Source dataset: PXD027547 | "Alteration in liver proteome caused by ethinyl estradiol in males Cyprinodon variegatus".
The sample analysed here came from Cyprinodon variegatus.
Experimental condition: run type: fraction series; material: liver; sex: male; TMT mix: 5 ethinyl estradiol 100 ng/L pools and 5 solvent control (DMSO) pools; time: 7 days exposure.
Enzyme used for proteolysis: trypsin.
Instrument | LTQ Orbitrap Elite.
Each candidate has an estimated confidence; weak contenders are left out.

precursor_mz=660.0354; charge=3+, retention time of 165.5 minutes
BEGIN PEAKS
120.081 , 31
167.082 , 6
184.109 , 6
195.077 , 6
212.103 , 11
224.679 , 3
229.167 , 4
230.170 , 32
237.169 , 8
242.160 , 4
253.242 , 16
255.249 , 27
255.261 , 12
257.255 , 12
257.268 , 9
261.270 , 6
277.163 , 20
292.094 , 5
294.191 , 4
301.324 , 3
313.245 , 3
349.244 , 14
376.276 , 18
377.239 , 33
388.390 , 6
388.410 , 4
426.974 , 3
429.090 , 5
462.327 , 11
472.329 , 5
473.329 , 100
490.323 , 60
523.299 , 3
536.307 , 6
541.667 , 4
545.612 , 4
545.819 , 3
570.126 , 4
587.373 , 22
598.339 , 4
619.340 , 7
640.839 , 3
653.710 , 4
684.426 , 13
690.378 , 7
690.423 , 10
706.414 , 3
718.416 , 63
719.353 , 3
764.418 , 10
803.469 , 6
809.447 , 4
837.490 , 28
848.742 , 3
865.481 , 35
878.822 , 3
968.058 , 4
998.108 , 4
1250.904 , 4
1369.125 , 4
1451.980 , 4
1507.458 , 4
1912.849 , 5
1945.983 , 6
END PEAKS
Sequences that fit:
- [TMT6plex]-FLPMFLSDNPNPK[TMT6plex]: 99%
Modifications: a TMT 6/10/11-plex tag on the N-terminus and a TMT 6/10/11-plex tag on K13; Formula: C87[13C]8H146N18[15N]2O23S; Measured neutral mass: 1977.084 Da
Fragment matches:
BEGIN PEAKS
120.081 , 31 = imm F
167.082 , 6 = ?
184.109 , 6 = NP-CO internal
195.077 , 6 = ?
212.103 , 11 = NP internal
224.679 , 3 = ?
229.167 , 4 = ?
230.170 , 32 = tag ion
237.169 , 8 = y2++
242.160 , 4 = ?
253.242 , 16 = ?
255.249 , 27 = ?
255.261 , 12 = ?
257.255 , 12 = ?
257.268 , 9 = ?
261.270 , 6 = ?
277.163 , 20 = ?
292.094 , 5 = ?
294.191 , 4 = y3++
301.324 , 3 = ?
313.245 , 3 = ?
349.244 , 14 = a1
376.276 , 18 = y1
377.239 , 33 = b1
388.390 , 6 = ?
388.410 , 4 = ?
426.974 , 3 = ?
429.090 , 5 = ?
462.327 , 11 = a2
472.329 , 5 = ?
473.329 , 100 = y2
490.323 , 60 = b2
523.299 , 3 = ?
536.307 , 6 = ?
541.667 , 4 = ?
545.612 , 4 = ?
545.819 , 3 = ?
570.126 , 4 = ?
587.373 , 22 = b3
598.339 , 4 = ?
619.340 , 7 = ?
640.839 , 3 = ?
653.710 , 4 = ?
684.426 , 13 = y4
690.378 , 7 = ?
690.423 , 10 = a4
706.414 , 3 = ?
718.416 , 63 = b4
719.353 , 3 = ?
764.418 , 10 = ?
803.469 , 6 = ?
809.447 , 4 = ?
837.490 , 28 = a5
848.742 , 3 = ?
865.481 , 35 = b5
878.822 , 3 = ?
968.058 , 4 = ?
998.108 , 4 = ?
1250.904 , 4 = ?
1369.125 , 4 = ?
1451.980 , 4 = ?
1507.458 , 4 = ?
1912.849 , 5 = ?
1945.983 , 6 = ?
END PEAKS